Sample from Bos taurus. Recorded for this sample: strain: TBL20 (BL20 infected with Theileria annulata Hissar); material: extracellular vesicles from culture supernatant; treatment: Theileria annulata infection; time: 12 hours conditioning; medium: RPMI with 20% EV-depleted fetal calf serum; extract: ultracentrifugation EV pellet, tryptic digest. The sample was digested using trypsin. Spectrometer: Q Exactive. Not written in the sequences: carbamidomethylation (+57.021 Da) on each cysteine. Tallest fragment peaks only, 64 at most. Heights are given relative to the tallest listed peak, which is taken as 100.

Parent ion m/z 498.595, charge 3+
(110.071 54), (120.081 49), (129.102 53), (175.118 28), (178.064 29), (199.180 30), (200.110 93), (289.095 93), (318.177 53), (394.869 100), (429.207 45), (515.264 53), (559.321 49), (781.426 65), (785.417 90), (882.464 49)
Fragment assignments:
  785.42 y7
  515.26 b4
  318.18 y3
  129.10 y1-H2O
  882.46 y8
  559.32 y5
  429.21 y4-NH3
  199.18 a2
Candidate peptides:
1. ILCQPPPEIQNGK (good)
Formula: C65H108N18O20S | Calculated mass: 1492.7708 Da | Explained intensity: 45% | Bond coverage: 5 of 12 | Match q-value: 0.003 | Protein match: Membrane cofactor protein (CD46, Q6VE48) | Species: Bos taurus | Observed mass: 1492.763 Da